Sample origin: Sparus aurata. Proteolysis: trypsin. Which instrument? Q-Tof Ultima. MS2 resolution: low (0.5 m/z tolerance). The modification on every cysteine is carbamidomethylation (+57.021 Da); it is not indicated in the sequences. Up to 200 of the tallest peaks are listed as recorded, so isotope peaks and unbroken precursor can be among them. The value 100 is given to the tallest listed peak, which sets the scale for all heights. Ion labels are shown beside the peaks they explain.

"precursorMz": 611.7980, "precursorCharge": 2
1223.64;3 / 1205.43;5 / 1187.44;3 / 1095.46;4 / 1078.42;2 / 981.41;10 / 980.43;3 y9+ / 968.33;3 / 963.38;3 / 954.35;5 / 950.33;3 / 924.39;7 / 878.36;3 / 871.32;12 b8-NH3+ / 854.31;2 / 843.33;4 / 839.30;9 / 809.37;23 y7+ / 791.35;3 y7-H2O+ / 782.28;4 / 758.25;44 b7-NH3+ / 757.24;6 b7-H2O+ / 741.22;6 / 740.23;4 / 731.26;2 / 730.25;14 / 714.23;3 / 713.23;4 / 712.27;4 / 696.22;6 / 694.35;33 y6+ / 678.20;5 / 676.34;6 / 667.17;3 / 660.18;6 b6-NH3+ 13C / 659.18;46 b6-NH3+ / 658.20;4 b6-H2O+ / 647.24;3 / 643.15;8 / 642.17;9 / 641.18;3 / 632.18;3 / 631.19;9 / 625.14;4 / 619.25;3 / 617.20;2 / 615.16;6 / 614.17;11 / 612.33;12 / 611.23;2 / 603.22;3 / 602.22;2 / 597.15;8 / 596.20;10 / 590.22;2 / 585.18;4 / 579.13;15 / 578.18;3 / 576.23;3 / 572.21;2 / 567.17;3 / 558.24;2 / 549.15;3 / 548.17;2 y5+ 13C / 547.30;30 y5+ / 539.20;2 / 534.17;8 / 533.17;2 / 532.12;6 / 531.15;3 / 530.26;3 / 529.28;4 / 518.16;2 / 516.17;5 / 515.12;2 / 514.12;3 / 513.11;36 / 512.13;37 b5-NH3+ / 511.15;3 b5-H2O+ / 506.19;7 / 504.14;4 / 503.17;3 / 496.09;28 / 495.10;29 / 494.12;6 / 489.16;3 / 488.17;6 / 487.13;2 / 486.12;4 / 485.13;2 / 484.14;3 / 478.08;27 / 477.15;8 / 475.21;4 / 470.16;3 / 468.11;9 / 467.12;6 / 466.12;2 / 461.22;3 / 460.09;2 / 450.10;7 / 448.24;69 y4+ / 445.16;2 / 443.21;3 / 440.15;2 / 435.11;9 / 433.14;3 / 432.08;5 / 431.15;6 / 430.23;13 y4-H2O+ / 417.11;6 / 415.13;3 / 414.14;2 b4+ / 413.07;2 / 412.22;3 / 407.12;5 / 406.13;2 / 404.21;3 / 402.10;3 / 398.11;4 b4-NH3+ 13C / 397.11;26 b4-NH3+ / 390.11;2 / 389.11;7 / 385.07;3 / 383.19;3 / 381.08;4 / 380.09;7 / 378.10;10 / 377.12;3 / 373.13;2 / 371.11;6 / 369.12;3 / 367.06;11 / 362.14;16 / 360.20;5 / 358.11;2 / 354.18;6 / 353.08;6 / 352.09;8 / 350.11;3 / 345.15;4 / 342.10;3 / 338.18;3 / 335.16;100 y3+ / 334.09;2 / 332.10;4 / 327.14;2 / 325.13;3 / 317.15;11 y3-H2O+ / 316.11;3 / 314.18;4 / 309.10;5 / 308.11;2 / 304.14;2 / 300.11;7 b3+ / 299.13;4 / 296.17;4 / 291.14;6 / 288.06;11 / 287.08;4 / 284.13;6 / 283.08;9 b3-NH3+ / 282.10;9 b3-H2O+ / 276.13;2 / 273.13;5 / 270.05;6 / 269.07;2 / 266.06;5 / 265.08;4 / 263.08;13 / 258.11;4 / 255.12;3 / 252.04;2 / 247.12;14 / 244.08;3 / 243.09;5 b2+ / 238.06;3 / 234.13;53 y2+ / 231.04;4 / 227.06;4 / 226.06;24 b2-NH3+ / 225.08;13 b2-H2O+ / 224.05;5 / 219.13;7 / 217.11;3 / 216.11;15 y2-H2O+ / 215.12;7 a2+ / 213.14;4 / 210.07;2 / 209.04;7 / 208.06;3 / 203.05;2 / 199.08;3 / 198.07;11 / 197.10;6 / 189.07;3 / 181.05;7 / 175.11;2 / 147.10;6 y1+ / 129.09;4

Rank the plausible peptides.
- QNGNDFVITSK | 99%

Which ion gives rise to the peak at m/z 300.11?
Peak at m/z 300.11, assigned b3+: the first 3 residues (QNG), charge 1+.